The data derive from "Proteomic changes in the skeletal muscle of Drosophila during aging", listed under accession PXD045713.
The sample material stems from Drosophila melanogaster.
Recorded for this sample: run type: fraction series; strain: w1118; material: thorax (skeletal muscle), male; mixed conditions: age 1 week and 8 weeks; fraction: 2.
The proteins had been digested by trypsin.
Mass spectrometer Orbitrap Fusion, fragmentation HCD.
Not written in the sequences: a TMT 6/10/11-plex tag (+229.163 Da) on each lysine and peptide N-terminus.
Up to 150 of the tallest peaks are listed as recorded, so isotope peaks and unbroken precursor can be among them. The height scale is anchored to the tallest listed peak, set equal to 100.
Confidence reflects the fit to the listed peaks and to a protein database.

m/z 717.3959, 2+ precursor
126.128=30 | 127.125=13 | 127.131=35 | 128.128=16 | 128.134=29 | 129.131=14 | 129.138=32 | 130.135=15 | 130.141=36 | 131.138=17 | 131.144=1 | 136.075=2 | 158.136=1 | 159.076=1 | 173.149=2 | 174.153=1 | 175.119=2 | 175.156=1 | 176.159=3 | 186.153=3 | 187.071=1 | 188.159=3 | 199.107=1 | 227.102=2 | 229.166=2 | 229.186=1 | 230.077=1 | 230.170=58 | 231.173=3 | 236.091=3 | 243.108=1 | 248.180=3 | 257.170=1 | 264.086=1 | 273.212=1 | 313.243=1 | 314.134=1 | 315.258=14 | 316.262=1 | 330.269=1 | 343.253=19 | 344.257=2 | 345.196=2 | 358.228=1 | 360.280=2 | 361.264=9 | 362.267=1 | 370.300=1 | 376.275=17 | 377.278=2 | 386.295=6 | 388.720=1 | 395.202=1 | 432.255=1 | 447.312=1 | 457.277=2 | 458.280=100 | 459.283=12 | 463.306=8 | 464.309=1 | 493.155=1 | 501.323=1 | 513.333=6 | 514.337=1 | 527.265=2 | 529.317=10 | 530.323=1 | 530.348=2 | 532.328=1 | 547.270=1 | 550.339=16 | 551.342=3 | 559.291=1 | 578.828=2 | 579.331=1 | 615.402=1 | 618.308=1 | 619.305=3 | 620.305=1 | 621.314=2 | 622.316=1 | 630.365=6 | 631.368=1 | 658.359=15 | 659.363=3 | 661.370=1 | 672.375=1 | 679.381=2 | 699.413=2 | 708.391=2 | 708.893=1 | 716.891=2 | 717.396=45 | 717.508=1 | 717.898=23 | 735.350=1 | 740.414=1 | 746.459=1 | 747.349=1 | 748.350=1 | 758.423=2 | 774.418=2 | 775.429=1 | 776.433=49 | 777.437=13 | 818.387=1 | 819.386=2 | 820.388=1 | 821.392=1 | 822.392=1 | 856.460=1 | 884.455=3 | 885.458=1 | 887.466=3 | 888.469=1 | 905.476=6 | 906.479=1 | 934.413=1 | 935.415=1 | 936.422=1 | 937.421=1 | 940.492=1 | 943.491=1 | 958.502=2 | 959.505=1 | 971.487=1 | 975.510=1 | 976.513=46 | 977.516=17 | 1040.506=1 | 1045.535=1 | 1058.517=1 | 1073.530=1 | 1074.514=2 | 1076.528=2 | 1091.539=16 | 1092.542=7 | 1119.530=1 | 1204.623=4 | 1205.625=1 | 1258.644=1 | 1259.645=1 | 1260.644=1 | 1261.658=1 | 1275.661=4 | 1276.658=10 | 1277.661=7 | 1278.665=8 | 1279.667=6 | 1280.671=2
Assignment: LDAEPESSK
Certainty: high, 99%
Next best: none
Modified residues: only the fixed ones
Monoisotopic mass: 1432.7815 Da
Precursor error: -3.0 ppm
Explained intensity: 83%
Protein match: D.melanogaster coding region cloned by GAL4 enhancer trap line (Chchd3, Q24269)
Organism: Drosophila melanogaster
Residues the ladder does not order: none
Peak labels: 376.275 = y1 +K, 463.306 = y2 +S, 550.339 = y3 +S, 679.381 = y4 +E, 776.433 = y5 +P, 388.720 = y5^2, 905.476 = y6 +E, 976.513 = y7 +A, 1091.539 = y8 +D, 343.253 = b1 +L, 458.280 = b2 +D, 529.317 = b3 +A, 658.359 = b4 +E, 884.455 = b6 +PE, 971.487 = b7 +S, 1058.517 = b8 +S, 532.328 = y3-H2O, 661.370 = y4-H2O, 758.423 = y5-H2O, 887.466 = y6-H2O, 958.502 = y7-H2O, 1073.530 = y8-H2O, 1074.514 = y8-NH3, 1040.506 = b8-H2O, 315.258 = a1, 501.323 = a3, 630.365 = a4, 856.460 = a6, 943.491 = a7, 708.391 = prec-H2O^2, 717.396 = prec^2, 159.076 = internal DA-CO, 187.071 = internal DA, 199.107 = internal EP-CO, 227.102 = internal EP, 314.134 = internal PES, 230.170 = cleaved tag, 126.128 = tag reporter, 127.125 = tag reporter, 127.131 = tag reporter, 128.128 = tag reporter, 128.134 = tag reporter, 129.131 = tag reporter, 129.138 = tag reporter, 130.135 = tag reporter, 130.141 = tag reporter, 131.138 = tag reporter, 131.144 = tag reporter, 231.173 = cleaved tag M+1, 316.262 = a1 M+1, 344.257 = b1 M+1, 377.278 = y1 M+1, 459.283 = b2 M+1, 464.309 = y2 M+1, 530.323 = b3 M+1, 551.342 = y3 M+1, 631.368 = a4 M+1, 659.363 = b4 M+1, 708.893 = prec-H2O^2 M+1, 717.898 = prec^2 M+1, 777.437 = y5 M+1, 885.458 = b6 M+1, 888.469 = y6-H2O M+1, 906.479 = y6 M+1, 959.505 = y7-H2O M+1, 977.516 = y7 M+1, 1092.542 = y8 M+1